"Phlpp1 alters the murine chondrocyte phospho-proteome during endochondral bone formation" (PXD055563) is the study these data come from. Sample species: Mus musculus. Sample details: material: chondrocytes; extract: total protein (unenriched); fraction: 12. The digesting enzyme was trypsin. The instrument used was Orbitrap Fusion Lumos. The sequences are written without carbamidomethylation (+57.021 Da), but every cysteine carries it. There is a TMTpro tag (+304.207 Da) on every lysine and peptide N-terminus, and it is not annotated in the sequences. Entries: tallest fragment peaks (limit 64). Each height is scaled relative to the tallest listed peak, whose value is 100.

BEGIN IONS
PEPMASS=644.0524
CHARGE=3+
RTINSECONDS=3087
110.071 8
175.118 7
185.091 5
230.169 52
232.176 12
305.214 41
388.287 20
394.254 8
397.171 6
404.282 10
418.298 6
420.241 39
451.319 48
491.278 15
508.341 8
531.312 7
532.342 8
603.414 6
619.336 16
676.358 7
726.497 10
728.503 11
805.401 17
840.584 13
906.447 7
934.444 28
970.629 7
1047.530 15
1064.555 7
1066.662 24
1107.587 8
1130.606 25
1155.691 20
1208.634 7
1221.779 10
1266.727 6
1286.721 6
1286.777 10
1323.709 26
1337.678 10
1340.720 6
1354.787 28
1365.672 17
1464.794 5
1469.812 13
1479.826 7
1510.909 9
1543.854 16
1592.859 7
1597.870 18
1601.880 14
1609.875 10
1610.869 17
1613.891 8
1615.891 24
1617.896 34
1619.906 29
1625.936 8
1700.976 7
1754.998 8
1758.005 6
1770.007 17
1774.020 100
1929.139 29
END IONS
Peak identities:
y1 +K	451.319
y8	1510.909
b1 +D	420.241
b2 +A	491.278
b3 +Q	619.336
b4 +G	676.358
b5 +E	805.401
b6 +E	934.444
b7 +L	1047.530
b8 +K	1479.826
a6	906.447
tag ion	305.214
Candidate peptides:
- DAQGEELKK | 99%
PTMs: only the fixed ones
Chemical formula: C66[13C]21H147N15[15N]6O26
Calculated monoisotopic mass: 1929.1353 Da
Error: +0.0 ppm
Cleavages seen: 8 of 8
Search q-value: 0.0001
Observed mass: 1929.135 Da